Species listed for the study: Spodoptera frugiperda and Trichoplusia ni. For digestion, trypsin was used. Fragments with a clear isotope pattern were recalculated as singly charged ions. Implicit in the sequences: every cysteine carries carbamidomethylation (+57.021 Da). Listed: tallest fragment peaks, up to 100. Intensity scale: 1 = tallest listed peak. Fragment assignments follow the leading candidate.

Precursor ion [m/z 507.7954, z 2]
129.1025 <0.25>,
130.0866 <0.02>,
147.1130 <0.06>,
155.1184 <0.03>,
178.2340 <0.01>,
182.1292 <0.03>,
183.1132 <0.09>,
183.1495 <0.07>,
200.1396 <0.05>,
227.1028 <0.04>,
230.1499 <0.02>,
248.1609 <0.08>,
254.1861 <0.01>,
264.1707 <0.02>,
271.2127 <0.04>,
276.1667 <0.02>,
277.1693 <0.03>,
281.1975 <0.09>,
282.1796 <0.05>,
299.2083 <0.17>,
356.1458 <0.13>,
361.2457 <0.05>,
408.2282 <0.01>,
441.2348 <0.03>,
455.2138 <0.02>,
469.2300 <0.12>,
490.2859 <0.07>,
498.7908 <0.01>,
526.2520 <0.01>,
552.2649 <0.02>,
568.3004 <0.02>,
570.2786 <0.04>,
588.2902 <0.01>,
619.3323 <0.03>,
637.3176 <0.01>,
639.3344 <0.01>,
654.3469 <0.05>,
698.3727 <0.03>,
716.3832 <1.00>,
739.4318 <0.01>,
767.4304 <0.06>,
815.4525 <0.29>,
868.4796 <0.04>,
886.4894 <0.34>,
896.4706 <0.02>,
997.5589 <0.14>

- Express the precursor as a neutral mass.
  The value is 1013.576 Da, the product of (m/z − 1.00728) and 2.

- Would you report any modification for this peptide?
  The answer is no.

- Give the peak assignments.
  147.1130 y_1 +K
248.1609 y_2 +T
361.2457 y_3 +I
490.2859 y_4 +E
619.3323 y_5 +E
716.3832 y_6 +P
815.4525 y_7 +V
408.2282 y_7++
886.4894 y_8 +A
200.1396 b_2 +KA
299.2083 b_3 +V
654.3469 b_6 +PEE
767.4304 b_7 +I
868.4796 b_8 +T
129.1025 y_1-H2O
130.0866 y_1-NH3
230.1499 y_2-H2O
698.3727 y_6-H2O
182.1292 b_2-H2O
183.1132 b_2-NH3
281.1975 b_3-H2O
282.1796 b_3-NH3
637.3176 b_6-NH3
271.2127 a_3
739.4318 a_7
498.7908 precursor-H2O++
227.1028 internal PE
356.1458 internal PEE
455.2138 internal VPEE
469.2300 internal PEEI
570.2786 internal PEEIT

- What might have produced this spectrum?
  KAVPEEITK
Conf.: 0.99

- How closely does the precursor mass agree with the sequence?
  Theoretical m/z = 507.7951, thus error = +0.5 ppm.